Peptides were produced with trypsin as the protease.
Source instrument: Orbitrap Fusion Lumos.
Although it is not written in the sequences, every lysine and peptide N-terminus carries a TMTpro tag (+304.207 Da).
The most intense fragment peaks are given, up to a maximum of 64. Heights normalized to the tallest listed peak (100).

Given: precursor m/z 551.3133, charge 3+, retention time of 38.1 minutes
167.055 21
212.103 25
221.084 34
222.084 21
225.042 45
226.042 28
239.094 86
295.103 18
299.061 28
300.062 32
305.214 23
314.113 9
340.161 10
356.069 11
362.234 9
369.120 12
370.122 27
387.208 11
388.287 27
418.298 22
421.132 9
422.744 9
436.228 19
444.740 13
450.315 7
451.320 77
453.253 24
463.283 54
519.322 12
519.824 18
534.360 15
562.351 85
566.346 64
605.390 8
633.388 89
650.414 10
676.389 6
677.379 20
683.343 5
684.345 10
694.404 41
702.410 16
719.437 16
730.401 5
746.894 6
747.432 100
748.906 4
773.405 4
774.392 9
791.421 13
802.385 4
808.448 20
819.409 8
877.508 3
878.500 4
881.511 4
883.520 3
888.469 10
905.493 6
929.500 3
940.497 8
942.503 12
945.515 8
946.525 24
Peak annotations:
y1 +K 451.32
y2 +D 566.35
y3 +Q 694.40
y4 +N 808.45
y5 +P 905.49
y5++ 453.25
b1 +G 362.23
b2 +T 463.28
b3 +V 562.35
b4 +A 633.39
b5 +N 747.43
y3-H2O 676.39
y3-NH3 677.38
y4-NH3 791.42
y5-NH3 888.47
y5-NH3++ 444.74
b5-NH3 730.40
a3 534.36
a4 605.39
a5 719.44
int(NP) 212.10
int(PNQ) 340.16
cleaved tag 305.21
Possible peptides:
* GTVANPNQDK, probability 99%
Elemental formula: C58[13C]14H120N16[15N]4O23; Theoretical neutral mass: 1650.9186 Da; Explained intensity: 53%; Bond coverage: 9 of 9; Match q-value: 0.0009